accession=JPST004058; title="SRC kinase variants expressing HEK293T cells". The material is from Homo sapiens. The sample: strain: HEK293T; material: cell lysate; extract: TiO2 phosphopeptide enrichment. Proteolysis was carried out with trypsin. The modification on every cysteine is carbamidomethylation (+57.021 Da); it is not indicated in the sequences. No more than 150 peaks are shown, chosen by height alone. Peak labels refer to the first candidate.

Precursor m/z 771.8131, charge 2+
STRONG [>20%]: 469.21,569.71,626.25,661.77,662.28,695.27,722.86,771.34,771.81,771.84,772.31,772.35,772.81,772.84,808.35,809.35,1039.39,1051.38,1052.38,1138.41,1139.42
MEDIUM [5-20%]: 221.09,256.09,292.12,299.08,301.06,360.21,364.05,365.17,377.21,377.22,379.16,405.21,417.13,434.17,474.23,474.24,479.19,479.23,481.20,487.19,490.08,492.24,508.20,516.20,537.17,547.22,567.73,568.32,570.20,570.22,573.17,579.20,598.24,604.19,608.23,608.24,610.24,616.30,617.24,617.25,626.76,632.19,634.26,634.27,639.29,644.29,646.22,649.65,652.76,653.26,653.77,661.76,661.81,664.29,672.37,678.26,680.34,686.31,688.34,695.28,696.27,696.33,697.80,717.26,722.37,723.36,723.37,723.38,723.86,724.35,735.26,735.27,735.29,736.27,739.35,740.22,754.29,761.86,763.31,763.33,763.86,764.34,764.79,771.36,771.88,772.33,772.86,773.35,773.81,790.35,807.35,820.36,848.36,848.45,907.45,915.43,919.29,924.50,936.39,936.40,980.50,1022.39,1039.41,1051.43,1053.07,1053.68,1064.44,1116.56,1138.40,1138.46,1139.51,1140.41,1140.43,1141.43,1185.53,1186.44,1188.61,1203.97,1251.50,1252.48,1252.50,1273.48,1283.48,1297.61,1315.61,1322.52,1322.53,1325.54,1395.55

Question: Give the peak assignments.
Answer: 479.19 -> y4 | 608.23 -> y5 +E | 695.27 -> y6 +S | 808.35 -> y7 +L | 1051.38 -> y8 +Y[+79.9663] | 1138.41 -> y9 +S | 569.71 -> y9(2+) | 1251.50 -> y10 +L | 626.25 -> y10(2+) | 1322.53 -> y11 +A | 661.77 -> y11(2+) | 221.09 -> b2 +GY | 292.12 -> b3 +A | 405.21 -> b4 +L | 492.24 -> b5 +S | 735.27 -> b6 +Y[+79.9663] | 848.36 -> b7 +L | 1064.44 -> b9 +SE | 790.35 -> y7-18 | 617.24 -> y10-18(2+) | 652.76 -> y11-18(2+) | 653.26 -> y11-17(2+) | 474.23 -> b5-18 | 717.26 -> b6-18 | 377.22 -> a4 | 820.36 -> a7 | 763.31 -> p-17(2+) | 771.81 -> p(2+) | 626.76 -> y10(2+) 13C | 653.77 -> y11-17(2+) 13C | 662.28 -> y11(2+) 13C | 696.27 -> y6 13C | 736.27 -> b6 13C | 772.31 -> p(2+) 13C | 772.81 -> p(2+) 13C2 | 809.35 -> y7 13C | 1052.38 -> y8 13C | 1139.42 -> y9 13C | 1140.41 -> y9 13C2 | 1141.43 -> y9 13C3 | 1252.50 -> y10 13C

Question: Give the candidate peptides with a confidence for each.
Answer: GYALSY[+79.9663]LSEDGCK
P(correct): 0.99
Other candidates: none in contention

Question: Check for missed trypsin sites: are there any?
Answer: None present.

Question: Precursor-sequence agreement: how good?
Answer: Calc. m/z 771.8127, error +0.5 ppm.

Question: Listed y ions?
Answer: y4, y5, y6, y7, y8, y9, y10 and y11.

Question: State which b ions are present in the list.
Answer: b2, b3, b4, b5, b6, b7 and b9.